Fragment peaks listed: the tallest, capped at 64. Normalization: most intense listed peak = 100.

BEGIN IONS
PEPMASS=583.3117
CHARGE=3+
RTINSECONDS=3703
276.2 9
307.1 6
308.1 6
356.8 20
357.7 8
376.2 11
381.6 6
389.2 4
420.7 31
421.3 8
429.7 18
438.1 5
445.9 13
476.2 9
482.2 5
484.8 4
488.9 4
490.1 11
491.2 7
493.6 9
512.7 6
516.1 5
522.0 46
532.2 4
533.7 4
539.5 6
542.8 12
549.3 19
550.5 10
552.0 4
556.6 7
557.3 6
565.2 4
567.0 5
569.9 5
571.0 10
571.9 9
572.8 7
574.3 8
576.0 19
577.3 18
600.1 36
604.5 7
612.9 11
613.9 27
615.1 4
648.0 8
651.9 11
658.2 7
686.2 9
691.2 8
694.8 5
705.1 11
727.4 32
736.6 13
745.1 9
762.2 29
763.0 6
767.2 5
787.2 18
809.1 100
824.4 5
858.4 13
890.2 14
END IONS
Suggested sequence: (+229.16)-EGLESLQGGVC(+57.02)LTR [99%]
PTMs: a TMT 6/10/11-plex tag on the N-terminus and carbamidomethylation on C11; Explained intensity: 36%; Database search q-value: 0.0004; Protein match: Ephrin-B3 (Efnb3, O35393); Protein positions: 146-159; Organism: Mus musculus; Neutral mass: 1746.913 Da
What each peak is: 276.2 y2, 381.6 y7 2+, 389.2 y3, 445.9 y8 2+, 522.0 b8 2+, 549.3 y4, 550.5 b9 2+, 577.3 precursor-H2O 3+, 600.1 b10 2+, 648.0 y5, 658.2 b4, 705.1 y6, 736.6 b12 2+, 745.1 b5, 762.2 y7, 763.0 y7 isotope, 787.2 b13 2+, 858.4 b6, 890.2 y8

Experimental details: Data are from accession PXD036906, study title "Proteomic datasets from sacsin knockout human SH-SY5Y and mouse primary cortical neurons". The sample under study is from Mus musculus. Cleaved with trypsin. Ion dissociation was performed by CID. Low-resolution MS/MS; allow 0.5 m/z on fragment masses.